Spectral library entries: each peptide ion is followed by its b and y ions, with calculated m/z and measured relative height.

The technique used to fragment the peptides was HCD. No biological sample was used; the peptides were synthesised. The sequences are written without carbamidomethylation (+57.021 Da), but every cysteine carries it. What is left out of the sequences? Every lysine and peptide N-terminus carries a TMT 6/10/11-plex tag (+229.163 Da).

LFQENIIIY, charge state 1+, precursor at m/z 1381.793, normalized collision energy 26
1. 343.25 = 50 <b1>
2. 490.32 = 50 <b2>
3. 618.38 = 100 <b3>
4. 747.42 = 170 <b4>
5. 861.47 = 320 <b5>
6. 974.55 = 780 <b6>
7. 1087.63 = 1000 <b7>
8. 1200.72 = 880 <b8>

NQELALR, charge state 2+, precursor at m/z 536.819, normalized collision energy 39
1. 175.12 = 1000 <y1>
2. 288.20 = 50 <y2>
3. 344.21 = 190 <b1>
4. 359.24 = 60 <y3>
5. 472.27 = 140 <b2>
6. 472.32 = 270 <y4>
7. 601.31 = 730 <b3>
8. 714.40 = 540 <b4>
9. 729.43 = 140 <y6>
10. 785.44 = 750 <b5>
11. 898.52 = 210 <b6>

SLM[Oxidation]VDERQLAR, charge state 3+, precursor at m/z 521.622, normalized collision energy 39
1. 175.12 = 140 <y1>
2. 246.16 = 40 <y2>
3. 317.20 = 60 <b1>
4. 322.20 = 120 <y5^2>
5. 359.24 = 40 <y3>
6. 386.72 = 1000 <y6^2>
7. 430.29 = 110 <b2>
8. 487.30 = 70 <y4>
9. 493.77 = 20 <y8^2>
10. 577.32 = 30 <b3>
11. 602.81 = 10 <b8^2>
12. 791.42 = 40 <b5>

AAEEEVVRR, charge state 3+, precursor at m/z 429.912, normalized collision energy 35
1. 166.11 = 30 <y2^2>
2. 175.12 = 920 <y1>
3. 215.65 = 80 <y3^2>
4. 265.18 = 1000 <y4^2>
5. 301.21 = 150 <b1>
6. 329.70 = 850 <y5^2>
7. 331.22 = 80 <y2>
8. 372.24 = 450 <b2>
9. 394.22 = 650 <y6^2>
10. 458.75 = 40 <y7^2>
11. 494.26 = 160 <y8^2>
12. 501.29 = 660 <b3>
13. 529.36 = 70 <y4>
14. 557.31 = 280 <b8^2>
15. 630.33 = 410 <b4>
16. 658.40 = 30 <y5>
17. 759.37 = 320 <b5>
18. 787.44 = 10 <y6>
19. 858.44 = 50 <b6>
20. 957.51 = 30 <b7>

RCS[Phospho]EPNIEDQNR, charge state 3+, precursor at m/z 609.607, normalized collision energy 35
1. 175.12 = 510 <y1>
2. 193.64 = 60 <b1^2>
3. 273.65 = 170 <b2^2>
4. 289.16 = 80 <y2>
5. 357.15 = 200 <b3^2>
6. 386.27 = 60 <b1>
7. 417.22 = 840 <y3>
8. 421.68 = 140 <b4^2>
9. 493.24 = 160 <y8^2>
10. 527.22 = 270 <b6^2>
11. 532.25 = 340 <y4>
12. 583.76 = 80 <b7^2>
13. 648.29 = 160 <b8^2>
14. 661.29 = 540 <y5>
15. 705.80 = 170 <b9^2>
16. 774.37 = 260 <y6>
17. 888.42 = 140 <y7>
18. 985.47 = 1000 <y8>
19. 1114.51 = 120 <y9>

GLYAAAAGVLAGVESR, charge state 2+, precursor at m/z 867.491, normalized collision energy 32
1. 175.12 = 290 <y1>
2. 262.15 = 1000 <y2>
3. 287.19 = 420 <b1>
4. 391.19 = 110 <y3>
5. 400.28 = 920 <b2>
6. 490.26 = 50 <y4>
7. 547.28 = 220 <y5>
8. 563.34 = 850 <b3>
9. 618.32 = 230 <y6>
10. 634.38 = 820 <b4>
11. 705.41 = 730 <b5>
12. 731.40 = 260 <y7>
13. 776.45 = 670 <b6>
14. 830.47 = 110 <y8>
15. 847.49 = 540 <b7>
16. 887.49 = 550 <y9>
17. 904.51 = 480 <b8>
18. 958.53 = 520 <y10>
19. 1003.58 = 530 <b9>
20. 1029.57 = 640 <y11>
21. 1100.61 = 650 <y12>
22. 1116.66 = 300 <b10>
23. 1171.64 = 650 <y13>
24. 1187.70 = 230 <b11>
25. 1244.72 = 120 <b12>
26. 1334.71 = 620 <y14>
27. 1343.79 = 90 <b13>
28. 1447.79 = 150 <y15>
29. 1472.83 = 250 <b14>
30. 1559.86 = 110 <b15>

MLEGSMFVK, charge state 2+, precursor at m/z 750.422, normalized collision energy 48
1. 361.21 = 1000 <b1>
2. 376.28 = 530 <y1>
3. 474.29 = 280 <b2>
4. 475.34 = 150 <y2>
5. 603.34 = 220 <b3>
6. 622.41 = 70 <y3>
7. 660.36 = 170 <b4>
8. 747.39 = 270 <b5>
9. 753.45 = 20 <y4>
10. 878.43 = 70 <b6>
11. 897.51 = 20 <y6>
12. 1025.50 = 20 <b7>